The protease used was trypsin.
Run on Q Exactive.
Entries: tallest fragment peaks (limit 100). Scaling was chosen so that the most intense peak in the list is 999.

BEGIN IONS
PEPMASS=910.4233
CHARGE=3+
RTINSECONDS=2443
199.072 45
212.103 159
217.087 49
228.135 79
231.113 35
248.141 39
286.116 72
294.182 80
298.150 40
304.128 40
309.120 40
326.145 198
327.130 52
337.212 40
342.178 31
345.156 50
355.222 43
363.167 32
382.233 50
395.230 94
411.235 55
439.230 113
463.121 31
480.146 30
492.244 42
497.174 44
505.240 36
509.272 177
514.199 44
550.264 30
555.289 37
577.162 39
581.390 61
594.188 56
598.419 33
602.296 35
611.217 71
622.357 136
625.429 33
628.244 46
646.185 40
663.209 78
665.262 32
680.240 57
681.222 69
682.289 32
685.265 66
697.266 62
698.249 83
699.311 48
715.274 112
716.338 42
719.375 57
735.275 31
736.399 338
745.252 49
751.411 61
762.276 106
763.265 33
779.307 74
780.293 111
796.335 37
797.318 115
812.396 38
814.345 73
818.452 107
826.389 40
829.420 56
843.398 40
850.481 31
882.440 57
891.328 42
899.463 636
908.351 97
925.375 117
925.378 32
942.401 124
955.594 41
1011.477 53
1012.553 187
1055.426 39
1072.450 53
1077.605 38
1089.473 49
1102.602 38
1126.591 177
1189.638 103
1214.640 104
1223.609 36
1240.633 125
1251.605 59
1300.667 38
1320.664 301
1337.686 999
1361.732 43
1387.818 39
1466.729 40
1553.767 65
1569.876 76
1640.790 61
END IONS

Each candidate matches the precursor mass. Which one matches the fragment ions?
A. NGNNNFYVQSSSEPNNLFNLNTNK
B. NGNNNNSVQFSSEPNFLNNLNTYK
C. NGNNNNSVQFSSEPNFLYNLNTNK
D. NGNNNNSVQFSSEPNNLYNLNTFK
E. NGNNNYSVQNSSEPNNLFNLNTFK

Candidate D.

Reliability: confident, 99%
Peak labels: {"int PN": 212.103, "int VQ": 228.135, "b3": 286.116, "y2": 294.182, "int PNN": 326.145, "int NNL": 342.178, "int QFS-H2O": 345.156, "int QFS": 363.167, "y3": 395.230, "int PNNL": 439.230, "y4-NH3": 492.244, "b5-NH3": 497.174, "int NNLY": 505.240, "y4": 509.272, "b5": 514.199, "y9-NH3²⁺": 555.289, "int PNNLY": 602.296, "b6-NH3": 611.217, "y5": 622.357, "b6": 628.244, "b7-H2O": 697.266, "b7-NH3": 698.249, "b7": 715.274, "int PNNLYN": 716.338, "y6-NH3": 719.375, "y6": 736.399, "b8-H2O": 796.335, "b8-NH3": 797.318, "b8": 814.345, "y7-NH3": 882.440, "y7": 899.463, "b9-NH3": 925.375, "b9": 942.401, "y8": 1012.553, "b10-NH3": 1072.450, "b10": 1089.473, "y9": 1126.591, "y10-NH3": 1223.609, "y10": 1240.633, "y11-NH3": 1320.664, "y11": 1337.686, "y12": 1466.729, "y13": 1553.767, "y14": 1640.790}